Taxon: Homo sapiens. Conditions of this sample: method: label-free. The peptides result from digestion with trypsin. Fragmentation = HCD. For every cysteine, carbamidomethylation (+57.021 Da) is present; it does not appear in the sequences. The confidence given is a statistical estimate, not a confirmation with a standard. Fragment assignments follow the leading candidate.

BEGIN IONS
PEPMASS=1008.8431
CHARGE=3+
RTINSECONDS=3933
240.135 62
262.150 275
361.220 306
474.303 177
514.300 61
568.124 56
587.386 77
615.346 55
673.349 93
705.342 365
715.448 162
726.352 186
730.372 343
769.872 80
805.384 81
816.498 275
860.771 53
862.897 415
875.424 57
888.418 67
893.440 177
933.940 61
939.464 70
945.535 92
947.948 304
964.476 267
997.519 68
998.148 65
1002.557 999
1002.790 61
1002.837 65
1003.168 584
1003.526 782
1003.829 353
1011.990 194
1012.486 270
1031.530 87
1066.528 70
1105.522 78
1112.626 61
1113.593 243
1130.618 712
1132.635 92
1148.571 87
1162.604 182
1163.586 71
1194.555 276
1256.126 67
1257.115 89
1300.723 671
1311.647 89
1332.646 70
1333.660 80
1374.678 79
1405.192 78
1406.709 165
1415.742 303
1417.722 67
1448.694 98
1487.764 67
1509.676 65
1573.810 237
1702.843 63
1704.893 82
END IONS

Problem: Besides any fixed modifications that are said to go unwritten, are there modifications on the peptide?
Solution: No reportable modification.

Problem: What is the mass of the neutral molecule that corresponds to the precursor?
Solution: The neutral mass is 3023.507 Da, from (m/z − 1.00728) × 3.

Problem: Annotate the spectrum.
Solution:
ion	m/z
y_2+ +SR	262.150
y_3+ +V	361.220
y_4+ +L	474.303
y_5+ +L	587.386
y_6+ +Q	715.448
y_7+ +T	816.498
y_8+ +E	945.535
y_9+ +G	1002.557
y_10+ +Q	1130.618
y_12+ +GL	1300.723
y_13+ +D	1415.742
y_15+ +SA	1573.810
y_16+ +E	1702.843
y_20++	1066.528
y_23++ +TDY	1256.126
y_26++ +GLQ	1405.192
y_27++ +S	1448.694
b_5+	514.300
b_6+ +T	615.346
b_7+ +D	730.372
b_8+ +Y	893.440
b_9+ +A	964.476
b_11+ +TE	1194.555
b_13++ +KE	726.352
b_14++ +S	769.872
b_15++ +A	805.384
b_16++ +D	862.897
b_18++ +GL	947.948
b_19++ +Q	1011.990
b_25++	1332.646
y_10-H2O+	1112.626
y_10-NH3+	1113.593
y_24-NH3++	1311.647
b_8-H2O+	875.424
parent-H2O+++	1002.837
parent-NH3+++	1003.168
b_19++ 13C	1012.486

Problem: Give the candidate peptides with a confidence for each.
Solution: KSGLQTDYATEKESADGLQGETQLLVSR
Match probability: 99%

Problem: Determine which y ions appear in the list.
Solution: y2, y3, y4, y5, y6, y7, y8, y9, y10, y12, y13, y15, y16, y20, y23, y26 and y27.